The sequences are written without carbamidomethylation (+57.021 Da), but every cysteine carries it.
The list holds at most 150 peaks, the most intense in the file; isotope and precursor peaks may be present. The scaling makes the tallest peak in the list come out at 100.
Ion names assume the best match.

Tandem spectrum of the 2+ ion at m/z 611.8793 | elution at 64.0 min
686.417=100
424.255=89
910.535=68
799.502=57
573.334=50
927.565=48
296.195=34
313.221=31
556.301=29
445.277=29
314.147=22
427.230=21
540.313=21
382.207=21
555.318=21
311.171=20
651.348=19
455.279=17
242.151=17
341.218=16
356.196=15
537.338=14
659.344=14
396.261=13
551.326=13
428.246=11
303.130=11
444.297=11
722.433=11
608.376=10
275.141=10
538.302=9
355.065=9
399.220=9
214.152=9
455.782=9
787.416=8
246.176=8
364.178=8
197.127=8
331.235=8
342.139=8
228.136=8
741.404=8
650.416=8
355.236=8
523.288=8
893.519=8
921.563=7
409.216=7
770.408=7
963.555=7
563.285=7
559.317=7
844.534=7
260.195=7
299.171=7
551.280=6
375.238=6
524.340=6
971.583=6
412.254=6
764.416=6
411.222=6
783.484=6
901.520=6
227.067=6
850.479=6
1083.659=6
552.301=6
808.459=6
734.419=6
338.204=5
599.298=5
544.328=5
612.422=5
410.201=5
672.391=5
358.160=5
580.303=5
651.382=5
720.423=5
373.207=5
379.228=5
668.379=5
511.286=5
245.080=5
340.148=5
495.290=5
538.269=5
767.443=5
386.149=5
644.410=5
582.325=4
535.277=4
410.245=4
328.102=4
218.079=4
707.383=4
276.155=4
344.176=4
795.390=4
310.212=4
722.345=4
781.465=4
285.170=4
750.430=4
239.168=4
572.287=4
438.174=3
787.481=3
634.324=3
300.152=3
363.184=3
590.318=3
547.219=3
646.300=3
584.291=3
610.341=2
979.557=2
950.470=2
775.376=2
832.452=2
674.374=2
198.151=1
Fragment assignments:
197.127  b2
214.152  int QI-CO
228.136  int VQ
242.151  int QI
260.195  y2
296.195  b3
299.171  int NAL
313.221  y3-H2O
314.147  int QNA
331.235  y3
341.218  int VQI
396.261  a4
424.255  b4
427.230  int IQNA
428.246  y4-NH3
445.277  y4
537.338  b5
556.301  y5-NH3
573.334  y5
650.416  b6
686.417  y6
799.502  y7
910.535  y8-NH3
927.565  y8
963.555  b9
1083.659  y10
Peptide call: (+26.02)-IGVQIIQNALK, probability 0.90
Monoisotopic mass: 1221.7445 Da
Precursor mass error: -0.4 ppm
Matched intensity: 52%
Bonds covered: 9 of 10

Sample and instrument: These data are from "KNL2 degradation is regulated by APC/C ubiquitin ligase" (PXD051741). The sample material stems from Arabidopsis thaliana. Enzymatic digestion was performed using trypsin. The measurements were made on maXis.